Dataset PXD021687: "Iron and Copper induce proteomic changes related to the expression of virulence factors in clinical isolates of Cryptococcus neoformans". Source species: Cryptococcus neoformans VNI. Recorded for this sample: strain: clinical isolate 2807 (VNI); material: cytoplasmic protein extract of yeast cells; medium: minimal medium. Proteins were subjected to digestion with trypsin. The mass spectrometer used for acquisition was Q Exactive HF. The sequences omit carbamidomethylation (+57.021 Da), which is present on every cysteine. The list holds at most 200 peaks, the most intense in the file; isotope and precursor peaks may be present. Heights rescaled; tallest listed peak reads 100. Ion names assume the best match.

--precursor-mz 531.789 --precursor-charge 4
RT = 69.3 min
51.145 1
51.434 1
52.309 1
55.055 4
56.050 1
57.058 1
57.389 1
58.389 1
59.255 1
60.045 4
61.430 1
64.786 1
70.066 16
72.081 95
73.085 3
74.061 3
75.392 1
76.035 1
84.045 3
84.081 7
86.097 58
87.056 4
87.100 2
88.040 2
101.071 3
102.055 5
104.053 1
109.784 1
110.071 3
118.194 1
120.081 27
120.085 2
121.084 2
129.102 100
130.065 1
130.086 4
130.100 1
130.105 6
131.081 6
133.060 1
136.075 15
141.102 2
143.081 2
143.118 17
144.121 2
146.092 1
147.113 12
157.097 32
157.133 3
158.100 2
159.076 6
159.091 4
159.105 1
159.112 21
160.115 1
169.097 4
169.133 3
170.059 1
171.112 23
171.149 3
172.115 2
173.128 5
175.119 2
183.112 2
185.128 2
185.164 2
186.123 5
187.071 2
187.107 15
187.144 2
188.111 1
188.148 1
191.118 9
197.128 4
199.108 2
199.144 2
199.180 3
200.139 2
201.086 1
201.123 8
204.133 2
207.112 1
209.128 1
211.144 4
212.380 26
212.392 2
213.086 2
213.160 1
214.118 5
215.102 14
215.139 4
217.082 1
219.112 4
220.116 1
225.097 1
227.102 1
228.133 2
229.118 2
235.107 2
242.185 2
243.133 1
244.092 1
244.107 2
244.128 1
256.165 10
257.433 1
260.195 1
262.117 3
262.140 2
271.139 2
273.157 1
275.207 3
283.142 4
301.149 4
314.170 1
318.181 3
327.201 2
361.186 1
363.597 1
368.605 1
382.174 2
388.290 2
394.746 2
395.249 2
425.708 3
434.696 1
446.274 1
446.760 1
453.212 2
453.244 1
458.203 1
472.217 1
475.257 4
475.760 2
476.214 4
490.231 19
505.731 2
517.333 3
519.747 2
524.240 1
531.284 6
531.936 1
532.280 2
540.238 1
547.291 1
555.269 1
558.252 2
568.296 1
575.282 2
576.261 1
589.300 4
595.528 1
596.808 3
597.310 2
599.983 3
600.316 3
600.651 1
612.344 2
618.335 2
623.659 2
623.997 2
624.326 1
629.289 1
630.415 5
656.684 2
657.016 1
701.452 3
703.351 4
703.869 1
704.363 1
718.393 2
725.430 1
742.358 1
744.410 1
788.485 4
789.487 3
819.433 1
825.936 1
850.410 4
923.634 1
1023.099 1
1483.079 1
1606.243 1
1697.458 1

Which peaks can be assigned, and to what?
147.11,y1 +K
74.06,y1^2
275.21,y2 +K
388.29,y3 +L
130.10,y3^3
517.33,y4 +E
630.42,y5 +I
701.45,y6 +A
788.49,y7 +S
394.75,y7^2
744.41,y14^2
825.94,y15^2 +Y
599.98,y16^3 +F
623.66,y17^3 +A
656.68,y18^3 +V
157.10,b2 +GV
256.17,b3 +V
327.20,b4 +A
130.09,y1-NH3
819.43,b8-NH3
129.10,a2
131.08,int(AS-CO)
143.08,int(AA)
143.12,int(VA-CO)
157.13,int(AI-CO)
159.08,int(AS)
171.11,int(VA)
171.15,int(VV-CO)
185.13,int(AI)
187.07,int(DA)
191.12,int(AF-CO)
199.14,int(VV)
200.14,int(AK)
207.11,int(YA-CO)
215.14,int(IE-CO)
219.11,int(AF)
235.11,int(YA)
242.19,int(LK)
243.13,int(IE)
244.09,int(NE)
301.15,int(AASA)
314.17,int(AIE)
318.18,int(VAF)
382.17,int(AFY)
453.21,int(AFYA)
60.05,imm. S
72.08,imm. V
84.05,imm. E-H2O
84.08,imm. K-NH3
86.10,imm. L/I
87.06,imm. N
88.04,imm. D
102.06,imm. E
120.08,imm. F
136.08,imm. Y
73.09,imm. V+i
87.10,imm. L/I+i
121.08,imm. F+i
144.12,int(VA-CO)+i
158.10,b2+i
172.12,int(VA)+i
220.12,int(AF)+i
395.25,y7^2+i
600.32,y16^3+i
600.65,y16^3+2i
624.00,y17^3+i
624.33,y17^3+2i
657.02,y18^3+i
789.49,y7+i

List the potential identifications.
GVVAFYAKNEDAASAIELKK, high, 99%
Probable co-eluting peptide: VDFNVPMDK/2 at m/z 532.76, with b2 215.10, y2 262.14, b4 476.21, y4 490.23, b5 575.28, y5 589.30, y7 850.41